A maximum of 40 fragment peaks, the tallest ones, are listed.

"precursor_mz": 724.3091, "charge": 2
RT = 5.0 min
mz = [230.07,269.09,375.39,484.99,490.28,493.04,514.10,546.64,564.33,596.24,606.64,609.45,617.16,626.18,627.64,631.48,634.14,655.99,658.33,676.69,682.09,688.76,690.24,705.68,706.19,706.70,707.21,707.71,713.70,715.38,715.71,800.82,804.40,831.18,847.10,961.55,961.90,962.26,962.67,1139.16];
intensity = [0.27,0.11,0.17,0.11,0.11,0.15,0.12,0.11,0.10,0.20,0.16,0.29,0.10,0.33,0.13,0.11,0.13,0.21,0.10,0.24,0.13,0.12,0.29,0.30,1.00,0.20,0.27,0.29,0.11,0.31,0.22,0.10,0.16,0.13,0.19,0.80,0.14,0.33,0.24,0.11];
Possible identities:
1) NDGAEPEEDESKK, 90%
Molecular formula: C57H90N16O28 | Monoisotopic mass: 1446.6110 Da | Intensity explained: 19% | Cleavages seen: 3 of 12 | Species: Prymnesium parvum | Precursor neutral mass: 1446.604 Da | Residues whose order the peaks leave open: N1-D2, G3-E5, P6-E8, D9-K13
Fragment matches:
y8 961.55
p-H2O(2+) 715.38
b2 230.07
y5 606.64
b3-H2O 269.09

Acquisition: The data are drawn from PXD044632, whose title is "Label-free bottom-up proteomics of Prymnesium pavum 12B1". The origin of the sample is Prymnesium parvum. The sample: strain: 12B1; material: lyophilized cell pellet; extract: tryptic peptides (urea/SDS lysate). The peptides result from digestion with trypsin. Instrument: Orbitrap Fusion (fragmentation by CID). Low-resolution MS/MS; allow 0.5 m/z on fragment masses.